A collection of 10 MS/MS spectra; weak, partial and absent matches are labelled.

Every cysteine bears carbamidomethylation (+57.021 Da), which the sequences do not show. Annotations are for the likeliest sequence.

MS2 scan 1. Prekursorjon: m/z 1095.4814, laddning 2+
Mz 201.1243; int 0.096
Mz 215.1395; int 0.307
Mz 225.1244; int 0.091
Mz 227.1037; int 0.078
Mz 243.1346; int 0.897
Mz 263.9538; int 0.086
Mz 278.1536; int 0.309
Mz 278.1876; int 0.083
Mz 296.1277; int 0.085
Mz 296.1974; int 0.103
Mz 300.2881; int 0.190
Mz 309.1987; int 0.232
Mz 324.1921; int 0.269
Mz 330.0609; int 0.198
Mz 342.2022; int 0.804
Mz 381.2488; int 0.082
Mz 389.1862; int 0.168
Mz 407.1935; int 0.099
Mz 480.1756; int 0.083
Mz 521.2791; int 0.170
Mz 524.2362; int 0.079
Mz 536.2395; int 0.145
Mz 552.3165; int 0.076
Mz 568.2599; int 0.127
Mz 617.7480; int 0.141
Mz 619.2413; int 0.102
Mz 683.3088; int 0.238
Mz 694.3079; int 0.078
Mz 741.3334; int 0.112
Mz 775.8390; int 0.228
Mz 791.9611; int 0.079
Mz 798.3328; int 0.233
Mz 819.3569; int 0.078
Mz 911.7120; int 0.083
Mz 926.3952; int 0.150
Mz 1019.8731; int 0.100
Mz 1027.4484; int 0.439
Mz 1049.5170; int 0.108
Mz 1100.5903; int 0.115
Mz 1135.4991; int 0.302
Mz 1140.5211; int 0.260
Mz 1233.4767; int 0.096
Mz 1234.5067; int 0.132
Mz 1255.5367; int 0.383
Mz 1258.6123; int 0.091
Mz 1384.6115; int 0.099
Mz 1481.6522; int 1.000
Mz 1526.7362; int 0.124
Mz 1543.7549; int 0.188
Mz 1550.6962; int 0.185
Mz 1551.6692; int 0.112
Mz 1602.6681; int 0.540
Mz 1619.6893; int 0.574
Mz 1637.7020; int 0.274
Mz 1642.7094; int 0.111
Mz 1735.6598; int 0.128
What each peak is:
278.1536  y2+ +MK
407.1935  y3+ +E
536.2395  y4+ +E
683.3088  y5+ +F
798.3328  y6+ +D
926.3952  y7+ +Q
1027.4484  y8+ +T
1140.5211  y9+ +L
1255.5367  y10+ +D
1384.6115  y11+ +E
1481.6522  y12+ +P
741.3334  y12++
1735.6598  y14+ +SS[Phospho]
243.1346  b2+ +EL
342.2022  b3+ +V
389.1862  y3-H2O+
1550.6962  y13-H3PO4+
775.8390  y13-H3PO4++
819.3569  y14-H3PO4++
225.1244  b2-H2O+
324.1921  b3-H2O+
1637.7020  b14-NH3+
215.1395  a2+
201.1243  int(LS)
227.1037  int(PE)
Best hit: ELVLSS[Phospho]PEDLTQDFEEMK
Confidence: 0.98
Other possibilities: n/a
Calculated mass: 2188.9487 Da
Taxon: Homo sapiens

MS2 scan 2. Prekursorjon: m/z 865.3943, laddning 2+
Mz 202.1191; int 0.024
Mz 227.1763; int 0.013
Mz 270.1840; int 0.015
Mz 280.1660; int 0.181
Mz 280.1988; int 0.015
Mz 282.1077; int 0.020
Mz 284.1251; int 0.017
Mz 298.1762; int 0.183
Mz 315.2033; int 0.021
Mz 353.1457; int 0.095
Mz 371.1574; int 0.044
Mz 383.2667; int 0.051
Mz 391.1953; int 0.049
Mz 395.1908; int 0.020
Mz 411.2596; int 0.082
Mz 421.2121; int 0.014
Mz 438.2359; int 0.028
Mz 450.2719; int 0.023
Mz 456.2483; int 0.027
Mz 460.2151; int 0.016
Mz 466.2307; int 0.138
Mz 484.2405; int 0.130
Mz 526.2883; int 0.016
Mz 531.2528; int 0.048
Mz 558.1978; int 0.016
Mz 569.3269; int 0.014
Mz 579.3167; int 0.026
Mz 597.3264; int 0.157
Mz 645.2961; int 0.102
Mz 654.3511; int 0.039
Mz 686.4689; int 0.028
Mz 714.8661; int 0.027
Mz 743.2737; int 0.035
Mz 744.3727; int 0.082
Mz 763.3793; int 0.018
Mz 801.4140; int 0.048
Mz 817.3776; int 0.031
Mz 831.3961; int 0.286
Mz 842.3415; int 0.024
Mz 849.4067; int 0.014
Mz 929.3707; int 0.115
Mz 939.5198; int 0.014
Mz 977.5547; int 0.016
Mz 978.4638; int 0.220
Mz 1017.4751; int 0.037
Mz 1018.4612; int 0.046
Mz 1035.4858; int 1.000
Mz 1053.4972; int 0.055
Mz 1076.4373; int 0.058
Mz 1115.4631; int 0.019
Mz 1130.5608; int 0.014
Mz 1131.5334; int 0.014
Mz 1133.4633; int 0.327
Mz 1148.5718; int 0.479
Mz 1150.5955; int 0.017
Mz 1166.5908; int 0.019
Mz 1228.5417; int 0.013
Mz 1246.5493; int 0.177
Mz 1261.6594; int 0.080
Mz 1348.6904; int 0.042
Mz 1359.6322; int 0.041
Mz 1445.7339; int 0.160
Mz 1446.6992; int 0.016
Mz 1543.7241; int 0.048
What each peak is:
391.1953  y3+ +SER
558.1978  y4+ +S[Phospho]
743.2737  y6+ +NA
842.3415  y7+ +V
929.3707  y8+ +S
1076.4373  y9+ +F
1133.4633  y10+ +G
1246.5493  y11+ +L
1359.6322  y12+ +L
1543.7241  y14+ +PS
284.1251  b3+ +ADP
371.1574  b4+ +S
484.2405  b5+ +L
597.3264  b6+ +L
654.3511  b7+ +G
801.4140  b8+ +F
460.2151  y4-H3PO4+
531.2528  y5-H3PO4+
645.2961  y6-H3PO4+
744.3727  y7-H3PO4+
831.3961  y8-H3PO4+
978.4638  y9-H3PO4+
1035.4858  y10-H3PO4+
1115.4631  y10-H2O+
1148.5718  y11-H3PO4+
1228.5417  y11-H2O+
1261.6594  y12-H3PO4+
1348.6904  y13-H3PO4+
1445.7339  y14-H3PO4+
353.1457  b4-H2O+
466.2307  b5-H2O+
579.3167  b6-H2O+
456.2483  a5+
569.3269  a6+
227.1763  int(LL)
280.1660  int(PSL-H2O)
298.1762  int(PSL)
411.2596  int(PSLL)
Best hit: ADPSLLGFSVNAS[Phospho]SER
Confidence: 0.95
Other possibilities: n/a
Calculated mass: 1728.7720 Da
Taxon: Homo sapiens

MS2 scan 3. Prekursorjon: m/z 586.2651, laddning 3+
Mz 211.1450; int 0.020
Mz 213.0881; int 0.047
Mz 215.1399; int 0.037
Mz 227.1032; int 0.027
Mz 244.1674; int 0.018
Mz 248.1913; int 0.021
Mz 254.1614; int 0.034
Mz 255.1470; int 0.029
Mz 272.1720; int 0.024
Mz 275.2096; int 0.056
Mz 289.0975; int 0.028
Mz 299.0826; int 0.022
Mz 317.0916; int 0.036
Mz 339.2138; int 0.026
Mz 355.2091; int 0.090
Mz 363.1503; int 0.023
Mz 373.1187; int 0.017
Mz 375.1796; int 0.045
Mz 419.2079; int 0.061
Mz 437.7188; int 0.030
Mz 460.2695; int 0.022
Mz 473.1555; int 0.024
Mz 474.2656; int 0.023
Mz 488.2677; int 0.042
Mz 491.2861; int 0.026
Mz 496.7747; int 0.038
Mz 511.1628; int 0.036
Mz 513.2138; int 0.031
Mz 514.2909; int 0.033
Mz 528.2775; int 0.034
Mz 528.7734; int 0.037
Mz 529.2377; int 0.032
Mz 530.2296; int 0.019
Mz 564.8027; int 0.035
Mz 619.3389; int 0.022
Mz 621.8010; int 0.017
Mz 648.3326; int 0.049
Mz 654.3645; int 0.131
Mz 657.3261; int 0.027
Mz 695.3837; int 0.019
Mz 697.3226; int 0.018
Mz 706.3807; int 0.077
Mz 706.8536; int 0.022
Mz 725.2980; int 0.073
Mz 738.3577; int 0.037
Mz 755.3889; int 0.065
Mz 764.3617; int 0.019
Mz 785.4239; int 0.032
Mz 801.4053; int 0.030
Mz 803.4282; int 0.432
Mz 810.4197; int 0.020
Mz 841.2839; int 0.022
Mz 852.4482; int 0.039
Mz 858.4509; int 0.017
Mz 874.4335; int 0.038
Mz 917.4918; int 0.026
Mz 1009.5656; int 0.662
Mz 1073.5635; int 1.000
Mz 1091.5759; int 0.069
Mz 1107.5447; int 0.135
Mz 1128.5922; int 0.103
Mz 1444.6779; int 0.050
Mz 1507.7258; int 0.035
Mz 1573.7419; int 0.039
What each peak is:
275.2096  y2+ +KK
491.2861  y4+ +TD
619.3389  y5+ +Q
706.3807  y6+ +S
803.4282  y7+ +P
1128.5922  y10+ +PDL
564.8027  y10++
215.1399  b2+ +LT
841.2839  b7+
785.4239  y7-H2O+
1444.6779  y13-H3PO4+
373.1187  int(CPD)
657.3261  int(PSQTDK)
Best hit: LTS[Phospho]SCPDLPSQTDKK
Confidence: 0.50
Other possibilities: LTSS[Phospho]CPDLPSQTDKK, 0.45
The site of the modification is ambiguous.
Taxon: Homo sapiens

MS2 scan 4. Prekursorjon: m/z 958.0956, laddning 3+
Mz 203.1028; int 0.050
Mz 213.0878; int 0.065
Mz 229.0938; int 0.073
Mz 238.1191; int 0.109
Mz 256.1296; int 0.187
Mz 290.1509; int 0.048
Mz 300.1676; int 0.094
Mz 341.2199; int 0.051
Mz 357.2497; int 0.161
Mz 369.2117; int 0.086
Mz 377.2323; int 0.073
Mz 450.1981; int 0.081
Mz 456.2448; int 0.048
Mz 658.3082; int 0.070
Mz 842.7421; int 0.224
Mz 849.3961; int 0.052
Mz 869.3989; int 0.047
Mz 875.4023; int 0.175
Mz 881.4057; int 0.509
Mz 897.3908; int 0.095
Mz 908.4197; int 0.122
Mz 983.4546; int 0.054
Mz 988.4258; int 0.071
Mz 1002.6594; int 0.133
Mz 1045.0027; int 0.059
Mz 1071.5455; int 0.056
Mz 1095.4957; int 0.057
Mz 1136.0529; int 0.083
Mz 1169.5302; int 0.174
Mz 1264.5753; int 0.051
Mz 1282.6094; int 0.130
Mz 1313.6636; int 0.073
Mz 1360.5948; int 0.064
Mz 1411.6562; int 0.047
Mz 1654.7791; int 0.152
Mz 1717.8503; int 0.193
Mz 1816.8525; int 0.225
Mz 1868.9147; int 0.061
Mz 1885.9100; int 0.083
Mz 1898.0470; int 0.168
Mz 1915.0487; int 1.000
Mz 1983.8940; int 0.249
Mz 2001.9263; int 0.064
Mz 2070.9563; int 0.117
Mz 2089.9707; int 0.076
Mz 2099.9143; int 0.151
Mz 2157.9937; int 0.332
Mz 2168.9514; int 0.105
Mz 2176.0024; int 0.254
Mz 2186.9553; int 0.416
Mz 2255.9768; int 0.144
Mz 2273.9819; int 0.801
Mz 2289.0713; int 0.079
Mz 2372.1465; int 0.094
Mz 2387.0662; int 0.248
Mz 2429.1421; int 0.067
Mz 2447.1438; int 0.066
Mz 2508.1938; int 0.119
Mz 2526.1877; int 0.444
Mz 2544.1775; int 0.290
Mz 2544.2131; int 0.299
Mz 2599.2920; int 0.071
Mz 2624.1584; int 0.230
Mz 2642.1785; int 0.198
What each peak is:
357.2497  y3+ +PLK
983.4546  y8+
1169.5302  y10+ +GE
1282.6094  y11+ +L
1411.6562  y12+ +E
1654.7791  y15+ +SGV
2099.9143  y19+
2186.9553  y20+ +S
2273.9819  y21+ +S
2387.0662  y22+ +L
2642.1785  y25+ +PGT
881.4057  y25+++
1071.5455  y10-H3PO4+
1264.5753  y11-H2O+
1313.6636  y12-H3PO4+
2001.9263  y19-H3PO4+
2168.9514  y20-H2O+
1045.0027  y20-H3PO4++
2176.0024  y21-H3PO4+
2255.9768  y21-H2O+
2289.0713  y22-H3PO4+
2447.1438  y24-H3PO4+
2544.2131  y25-H3PO4+
2624.1584  y25-H2O+
213.0878  b2-H2O+
203.1028  a2+
238.1191  int(TPG-H2O)
256.1296  int(TPG)
369.2117  int(PGTL)
456.2448  int(PGTLS)
Best hit: ETPGTLSSDTNDSGVELGEESRSS[Phospho]PLK
Confidence: 0.60
Other possibilities: ETPGTLSSDTNDSGVELGEESRS[Phospho]SPLK, 0.15; ETPGTLSSDTNDSGVELGEES[Phospho]RSSPLK, 0.15
The site of the modification is ambiguous.
Taxon: Homo sapiens

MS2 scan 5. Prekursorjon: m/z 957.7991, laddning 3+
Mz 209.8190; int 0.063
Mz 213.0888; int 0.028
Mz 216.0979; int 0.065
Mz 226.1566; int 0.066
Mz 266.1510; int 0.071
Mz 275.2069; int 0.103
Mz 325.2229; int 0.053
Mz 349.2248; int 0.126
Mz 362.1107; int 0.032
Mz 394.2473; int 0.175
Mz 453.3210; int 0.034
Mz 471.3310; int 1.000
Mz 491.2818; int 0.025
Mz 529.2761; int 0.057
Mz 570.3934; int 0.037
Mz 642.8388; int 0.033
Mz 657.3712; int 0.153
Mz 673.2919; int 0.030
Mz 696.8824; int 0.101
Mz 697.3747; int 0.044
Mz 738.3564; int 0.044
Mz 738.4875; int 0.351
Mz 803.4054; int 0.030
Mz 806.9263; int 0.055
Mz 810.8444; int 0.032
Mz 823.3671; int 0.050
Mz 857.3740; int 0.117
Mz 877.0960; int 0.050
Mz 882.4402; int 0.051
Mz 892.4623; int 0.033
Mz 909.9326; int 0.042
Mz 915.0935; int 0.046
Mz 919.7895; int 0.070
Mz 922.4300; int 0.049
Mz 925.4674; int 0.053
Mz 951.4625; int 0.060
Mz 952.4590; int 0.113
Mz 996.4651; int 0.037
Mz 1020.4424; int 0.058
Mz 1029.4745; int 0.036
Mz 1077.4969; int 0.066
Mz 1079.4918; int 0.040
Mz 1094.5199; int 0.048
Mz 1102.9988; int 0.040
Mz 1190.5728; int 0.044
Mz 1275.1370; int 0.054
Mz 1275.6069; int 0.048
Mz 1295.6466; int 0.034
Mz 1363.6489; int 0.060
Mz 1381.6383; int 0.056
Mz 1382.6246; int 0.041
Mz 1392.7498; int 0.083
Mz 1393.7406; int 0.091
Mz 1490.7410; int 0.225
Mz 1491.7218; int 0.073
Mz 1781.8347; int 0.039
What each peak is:
275.2069  y2+ +KK
471.3310  y4+ +PV
570.3934  y5+ +V
738.4875  y7+ +PA
1490.7410  y13+
226.1566  b2+ +KP
394.2473  b4+ +PA
951.4625  b9+
1381.6383  b13+
453.3210  y4-H2O+
1392.7498  y13-H3PO4+
696.8824  y13-H3PO4++
952.4590  y17-NH3++
1190.5728  y22-H3PO4++
657.3712  b7-H3PO4+
491.2818  b10-H3PO4++
1363.6489  b13-H2O+
216.0979  int(QS)
266.1510  int(PPA)
325.2229  int(PVK)
362.1107  int(PPS[Phospho])
Best hit: KPPAPPS[Phospho]PVQSQSPSTNWS[Phospho]PAVPVKK
Confidence: 0.65
Other possibilities: KPPAPPS[Phospho]PVQSQSPS[Phospho]TNWSPAVPVKK, 0.10; KPPAPPS[Phospho]PVQSQSPST[Phospho]NWSPAVPVKK, 0.10
The site of the modification is ambiguous.
Taxon: Homo sapiens

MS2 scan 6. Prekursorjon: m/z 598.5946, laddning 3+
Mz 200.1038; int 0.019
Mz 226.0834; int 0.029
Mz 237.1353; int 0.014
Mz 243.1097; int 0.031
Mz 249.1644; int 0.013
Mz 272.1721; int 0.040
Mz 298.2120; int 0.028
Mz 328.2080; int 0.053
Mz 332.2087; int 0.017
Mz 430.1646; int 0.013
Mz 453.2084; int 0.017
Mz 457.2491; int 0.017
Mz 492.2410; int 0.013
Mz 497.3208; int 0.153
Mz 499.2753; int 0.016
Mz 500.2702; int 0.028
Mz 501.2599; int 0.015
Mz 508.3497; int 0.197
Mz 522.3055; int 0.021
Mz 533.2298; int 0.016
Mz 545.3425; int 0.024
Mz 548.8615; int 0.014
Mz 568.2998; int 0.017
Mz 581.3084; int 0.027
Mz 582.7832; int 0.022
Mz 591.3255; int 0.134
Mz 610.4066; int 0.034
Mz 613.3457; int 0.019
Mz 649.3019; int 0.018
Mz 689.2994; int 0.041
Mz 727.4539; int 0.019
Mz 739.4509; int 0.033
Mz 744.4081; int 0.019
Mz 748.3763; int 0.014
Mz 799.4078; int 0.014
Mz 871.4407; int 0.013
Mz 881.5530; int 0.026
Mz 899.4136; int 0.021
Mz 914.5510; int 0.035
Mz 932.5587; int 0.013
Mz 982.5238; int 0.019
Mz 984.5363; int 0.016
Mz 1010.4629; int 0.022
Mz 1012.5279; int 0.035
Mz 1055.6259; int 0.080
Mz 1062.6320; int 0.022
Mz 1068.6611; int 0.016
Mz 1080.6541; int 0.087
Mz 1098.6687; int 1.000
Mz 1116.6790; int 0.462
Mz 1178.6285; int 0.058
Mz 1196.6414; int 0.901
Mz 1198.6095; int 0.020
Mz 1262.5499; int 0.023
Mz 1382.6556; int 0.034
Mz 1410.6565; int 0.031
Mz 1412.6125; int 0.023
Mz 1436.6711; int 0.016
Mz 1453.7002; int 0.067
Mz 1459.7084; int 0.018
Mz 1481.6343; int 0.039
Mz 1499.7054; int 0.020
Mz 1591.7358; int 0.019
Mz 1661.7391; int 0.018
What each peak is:
272.1721  y2+ +PR
497.3208  y4+ +PK
249.1644  y4++
610.4066  y5+ +L
739.4509  y6+ +E
1198.6095  y10+
243.1097  b2+ +NQ
1382.6556  y12-H3PO4+
1453.7002  y13-H3PO4+
226.0834  b2-NH3+
Best hit: NQAS[Phospho]DSENEELPKPR
Confidence: 0.85
Other possibilities: n/a
Calculated mass: 1792.7629 Da
Taxon: Homo sapiens

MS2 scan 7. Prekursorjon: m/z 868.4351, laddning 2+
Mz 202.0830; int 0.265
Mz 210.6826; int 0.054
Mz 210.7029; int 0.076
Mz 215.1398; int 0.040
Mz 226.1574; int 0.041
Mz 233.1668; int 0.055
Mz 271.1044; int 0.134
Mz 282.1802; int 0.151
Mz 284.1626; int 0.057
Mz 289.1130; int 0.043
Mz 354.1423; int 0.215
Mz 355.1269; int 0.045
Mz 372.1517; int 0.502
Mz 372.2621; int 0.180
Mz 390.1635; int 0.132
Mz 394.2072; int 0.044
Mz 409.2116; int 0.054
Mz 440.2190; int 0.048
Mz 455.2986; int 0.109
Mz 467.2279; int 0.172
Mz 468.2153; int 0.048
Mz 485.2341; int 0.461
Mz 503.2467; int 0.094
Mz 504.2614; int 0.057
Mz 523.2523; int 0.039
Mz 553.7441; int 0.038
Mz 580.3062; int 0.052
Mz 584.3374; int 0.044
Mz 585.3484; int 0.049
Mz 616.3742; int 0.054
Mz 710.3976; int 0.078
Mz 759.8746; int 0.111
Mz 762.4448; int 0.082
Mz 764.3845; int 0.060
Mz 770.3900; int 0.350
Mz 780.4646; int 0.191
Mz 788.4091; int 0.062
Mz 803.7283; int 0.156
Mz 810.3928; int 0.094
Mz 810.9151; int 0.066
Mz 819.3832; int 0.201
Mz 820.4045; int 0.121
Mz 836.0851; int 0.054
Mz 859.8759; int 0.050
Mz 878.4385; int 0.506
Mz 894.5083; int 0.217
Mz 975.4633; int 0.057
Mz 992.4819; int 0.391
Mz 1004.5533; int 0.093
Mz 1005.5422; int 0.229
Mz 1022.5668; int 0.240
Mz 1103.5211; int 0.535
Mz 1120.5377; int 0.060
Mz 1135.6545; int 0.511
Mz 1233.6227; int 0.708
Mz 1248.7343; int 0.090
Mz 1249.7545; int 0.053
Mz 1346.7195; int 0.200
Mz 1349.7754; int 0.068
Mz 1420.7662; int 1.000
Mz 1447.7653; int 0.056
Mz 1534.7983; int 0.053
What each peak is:
372.2621  y3+ +PKK
878.4385  y7+
992.4819  y8+ +N
1120.5377  y9+ +Q
1233.6227  y10+ +I
1346.7195  y11+ +I
1447.7653  y12+ +T
1534.7983  y13+ +S
202.0830  b2+ +NS
289.1130  b3+ +S
390.1635  b4+ +T
503.2467  b5+ +I
455.2986  y4-H3PO4+
584.3374  y5-H3PO4+
780.4646  y7-H3PO4+
894.5083  y8-H3PO4+
975.4633  y8-NH3+
1022.5668  y9-H3PO4+
1103.5211  y9-NH3+
1135.6545  y10-H3PO4+
1248.7343  y11-H3PO4+
1349.7754  y12-H3PO4+
271.1044  b3-H2O+
372.1517  b4-H2O+
485.2341  b5-H2O+
215.1398  int(TI)
226.1574  int(PK)
Best hit: NSSTIIQNPVET[Phospho]PKK
Confidence: 0.99
Other possibilities: n/a
Calculated mass: 1734.8553 Da
Taxon: Homo sapiens

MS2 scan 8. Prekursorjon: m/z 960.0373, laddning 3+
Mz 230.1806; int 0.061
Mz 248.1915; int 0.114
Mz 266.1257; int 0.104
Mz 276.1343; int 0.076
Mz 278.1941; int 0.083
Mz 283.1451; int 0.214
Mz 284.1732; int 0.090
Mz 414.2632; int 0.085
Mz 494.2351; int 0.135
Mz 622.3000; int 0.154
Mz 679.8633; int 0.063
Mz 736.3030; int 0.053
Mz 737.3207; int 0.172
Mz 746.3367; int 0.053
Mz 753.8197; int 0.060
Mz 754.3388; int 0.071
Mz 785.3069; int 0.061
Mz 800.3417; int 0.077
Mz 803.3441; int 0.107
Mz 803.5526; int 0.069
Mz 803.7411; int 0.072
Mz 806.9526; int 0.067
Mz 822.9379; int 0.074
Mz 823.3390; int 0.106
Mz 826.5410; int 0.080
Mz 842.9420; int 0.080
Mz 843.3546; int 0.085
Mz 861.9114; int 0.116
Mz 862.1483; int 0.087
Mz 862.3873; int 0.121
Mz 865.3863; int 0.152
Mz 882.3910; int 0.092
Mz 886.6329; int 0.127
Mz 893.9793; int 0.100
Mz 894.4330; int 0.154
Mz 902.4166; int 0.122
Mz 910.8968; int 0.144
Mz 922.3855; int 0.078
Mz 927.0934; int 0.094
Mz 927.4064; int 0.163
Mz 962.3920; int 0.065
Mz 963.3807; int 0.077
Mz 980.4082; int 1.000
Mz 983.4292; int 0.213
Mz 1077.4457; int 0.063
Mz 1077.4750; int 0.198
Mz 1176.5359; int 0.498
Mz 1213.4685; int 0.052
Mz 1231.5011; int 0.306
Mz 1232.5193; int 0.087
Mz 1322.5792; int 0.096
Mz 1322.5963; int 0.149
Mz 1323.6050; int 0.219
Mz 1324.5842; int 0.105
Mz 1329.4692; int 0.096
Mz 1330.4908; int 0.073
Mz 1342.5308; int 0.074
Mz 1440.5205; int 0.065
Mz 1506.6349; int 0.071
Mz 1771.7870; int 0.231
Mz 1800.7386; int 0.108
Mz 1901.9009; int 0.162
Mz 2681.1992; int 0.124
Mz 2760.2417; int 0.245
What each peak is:
284.1732  y2+ +HK
266.1257  b2+ +HQ
494.2351  b4+ +EV
622.3000  b5+ +Q
737.3207  b6+ +D
865.3863  b7+ +Q
980.4082  b8+ +D
1077.4457  b9+ +P
1176.5359  b10+ +V
1323.6050  b11+ +F
1329.4692  y12-H3PO4+
1800.7386  y16-H3PO4+
962.3920  b8-H2O+
963.3807  b8-NH3+
746.3367  b13-NH3++
Best hit: HQEVQDQDPVFQGSDS[Phospho]SGYQS[Phospho]DHK
Confidence: 0.15
Other possibilities: HQEVQDQDPVFQGS[Phospho]DSSGYQS[Phospho]DHK, 0.15; HQEVQDQDPVFQGSDSS[Phospho]GYQS[Phospho]DHK, 0.10; HQEVQDQDPVFQGSDS[Phospho]S[Phospho]GYQSDHK, 0.10
The site of the modification is ambiguous.

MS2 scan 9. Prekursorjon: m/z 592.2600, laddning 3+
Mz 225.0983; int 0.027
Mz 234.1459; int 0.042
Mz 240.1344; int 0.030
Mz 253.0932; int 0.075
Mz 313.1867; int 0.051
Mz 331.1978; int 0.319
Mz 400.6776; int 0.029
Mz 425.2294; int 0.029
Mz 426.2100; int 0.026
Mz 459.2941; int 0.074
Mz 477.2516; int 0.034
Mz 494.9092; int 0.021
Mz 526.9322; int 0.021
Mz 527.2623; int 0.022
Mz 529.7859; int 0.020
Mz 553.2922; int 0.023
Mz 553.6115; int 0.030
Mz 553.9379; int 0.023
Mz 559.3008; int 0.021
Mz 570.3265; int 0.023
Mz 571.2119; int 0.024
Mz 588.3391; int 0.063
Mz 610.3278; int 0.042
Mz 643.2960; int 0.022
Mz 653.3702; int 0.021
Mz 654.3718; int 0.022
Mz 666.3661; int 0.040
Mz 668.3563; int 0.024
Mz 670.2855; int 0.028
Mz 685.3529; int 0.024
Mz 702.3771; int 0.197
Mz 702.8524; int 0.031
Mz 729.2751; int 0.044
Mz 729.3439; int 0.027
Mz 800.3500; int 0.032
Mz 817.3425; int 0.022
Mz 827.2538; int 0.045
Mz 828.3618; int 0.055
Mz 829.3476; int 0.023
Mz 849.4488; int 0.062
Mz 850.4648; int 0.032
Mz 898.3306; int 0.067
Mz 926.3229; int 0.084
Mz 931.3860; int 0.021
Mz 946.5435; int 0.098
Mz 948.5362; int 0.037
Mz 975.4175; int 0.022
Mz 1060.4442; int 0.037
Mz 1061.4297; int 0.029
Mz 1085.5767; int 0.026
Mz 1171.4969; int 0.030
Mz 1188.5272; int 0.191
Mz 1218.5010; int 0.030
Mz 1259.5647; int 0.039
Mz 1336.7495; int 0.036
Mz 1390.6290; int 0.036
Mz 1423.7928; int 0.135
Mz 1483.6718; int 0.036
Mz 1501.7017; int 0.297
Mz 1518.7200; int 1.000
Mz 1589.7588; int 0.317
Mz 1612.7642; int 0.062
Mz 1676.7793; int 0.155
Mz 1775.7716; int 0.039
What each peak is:
234.1459  y2+ +SK
331.1978  y3+ +P
459.2941  y4+ +K
588.3391  y5+ +E
702.3771  y6+ +N
849.4488  y7+ +F
425.2294  y7++
610.3278  y10++ +RDV
827.2538  b7+
926.3229  b8+ +V
313.1867  y3-H2O+
570.3265  y5-H2O+
685.3529  y6-NH3+
702.8524  y12-NH3++
1518.7200  y13-H2O+
1589.7588  y14-H2O+
729.2751  b7-H3PO4+
828.3618  b8-H3PO4+
975.4175  b9-H3PO4+
1218.5010  b11-H3PO4+
898.3306  a8+
Best hit: S[Phospho]ADSDRDVFNEKPSK
Confidence: 0.50
Other possibilities: SADS[Phospho]DRDVFNEKPSK, 0.50
The site of the modification is ambiguous.
Taxon: Homo sapiens

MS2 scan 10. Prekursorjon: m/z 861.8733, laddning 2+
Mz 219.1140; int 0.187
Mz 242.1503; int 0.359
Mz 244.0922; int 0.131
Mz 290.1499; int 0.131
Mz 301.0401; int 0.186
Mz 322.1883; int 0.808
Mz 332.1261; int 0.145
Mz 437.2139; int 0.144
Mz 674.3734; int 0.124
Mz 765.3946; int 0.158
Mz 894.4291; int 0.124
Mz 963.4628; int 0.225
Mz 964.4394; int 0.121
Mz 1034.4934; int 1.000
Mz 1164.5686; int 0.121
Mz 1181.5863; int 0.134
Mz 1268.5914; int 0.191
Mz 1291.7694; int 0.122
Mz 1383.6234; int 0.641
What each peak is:
322.1883  y2+ +FR
437.2139  y3+ +D
765.3946  y6+ +TNL
894.4291  y7+ +E
242.1503  b2+ +LQ
963.4628  y8-H3PO4+
1034.4934  y9-H3PO4+
1268.5914  y11-H3PO4+
1383.6234  y12-H3PO4+
219.1140  int(FA)
244.0922  int(QD)
Best hit: LQDSFAS[Phospho]ETNLDFR
Confidence: 0.99
Other possibilities: n/a
Calculated mass: 1721.7298 Da
Taxon: Homo sapiens

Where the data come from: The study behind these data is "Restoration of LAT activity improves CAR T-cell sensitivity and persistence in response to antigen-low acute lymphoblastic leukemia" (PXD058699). The sample was sourced from Homo sapiens. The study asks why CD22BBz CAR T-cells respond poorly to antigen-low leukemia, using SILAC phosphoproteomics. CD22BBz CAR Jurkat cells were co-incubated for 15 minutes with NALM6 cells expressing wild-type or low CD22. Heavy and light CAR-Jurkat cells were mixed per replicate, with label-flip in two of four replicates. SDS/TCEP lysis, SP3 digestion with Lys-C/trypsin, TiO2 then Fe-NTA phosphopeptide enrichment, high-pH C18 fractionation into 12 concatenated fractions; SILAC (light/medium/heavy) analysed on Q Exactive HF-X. Enzyme used for proteolysis: trypsin. The instrument was Q Exactive HF-X. Fragment peaks have been charge-reduced to 1+ wherever their charge could be determined.